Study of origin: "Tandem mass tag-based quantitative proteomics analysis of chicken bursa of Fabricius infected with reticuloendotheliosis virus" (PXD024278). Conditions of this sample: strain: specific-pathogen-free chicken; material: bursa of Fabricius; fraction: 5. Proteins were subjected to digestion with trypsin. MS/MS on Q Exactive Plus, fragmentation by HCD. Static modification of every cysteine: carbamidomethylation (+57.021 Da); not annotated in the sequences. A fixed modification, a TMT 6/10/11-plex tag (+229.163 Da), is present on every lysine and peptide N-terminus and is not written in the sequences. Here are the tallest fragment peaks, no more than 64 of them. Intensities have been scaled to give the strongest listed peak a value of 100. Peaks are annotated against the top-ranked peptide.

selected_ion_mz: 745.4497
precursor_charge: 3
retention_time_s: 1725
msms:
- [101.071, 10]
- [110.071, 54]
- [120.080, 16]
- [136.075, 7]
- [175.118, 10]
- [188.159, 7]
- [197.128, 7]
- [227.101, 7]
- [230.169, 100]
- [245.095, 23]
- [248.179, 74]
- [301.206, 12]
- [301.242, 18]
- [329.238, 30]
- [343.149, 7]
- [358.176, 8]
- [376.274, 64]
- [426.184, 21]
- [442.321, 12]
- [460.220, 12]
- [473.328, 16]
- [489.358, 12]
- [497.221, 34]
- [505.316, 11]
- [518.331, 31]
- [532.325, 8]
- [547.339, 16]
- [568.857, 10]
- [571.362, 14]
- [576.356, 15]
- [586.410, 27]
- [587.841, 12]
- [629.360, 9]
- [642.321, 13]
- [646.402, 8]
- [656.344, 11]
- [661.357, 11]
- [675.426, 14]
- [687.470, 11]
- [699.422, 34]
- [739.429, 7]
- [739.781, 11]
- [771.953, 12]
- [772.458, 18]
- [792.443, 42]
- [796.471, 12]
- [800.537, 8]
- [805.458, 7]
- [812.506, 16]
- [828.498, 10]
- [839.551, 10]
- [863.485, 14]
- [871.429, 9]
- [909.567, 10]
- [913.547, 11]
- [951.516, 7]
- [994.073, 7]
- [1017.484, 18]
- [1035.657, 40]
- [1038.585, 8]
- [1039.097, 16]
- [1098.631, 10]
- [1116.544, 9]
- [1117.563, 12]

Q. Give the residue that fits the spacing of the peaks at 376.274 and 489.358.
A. A gap of 113.084 fits leucine or isoleucine (L/I), residue mass 113.084.

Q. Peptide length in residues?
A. Peptide length = 15 residues.

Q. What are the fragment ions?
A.
- y1 +K, 376.274
- y2 +I, 489.358
- y3 +P, 586.410
- y5 +LT, 800.537
- b1 +V, 329.238
- b5, 796.471
- b8^2+ +LHQ, 587.841
- b9^2+ +M(ox), 661.357
- a1, 301.242
- imm(Q), 101.071
- imm(H), 110.071
- tag ion, 230.169

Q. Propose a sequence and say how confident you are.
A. VPLQELHQM(ox)ILTPIK (near certain)
Likely also present: DDPVTNLNNAFEVAEK (3+), giving b2 460.220, y2 505.316, y3 576.356, b4 656.344, y4 675.426, b6 871.429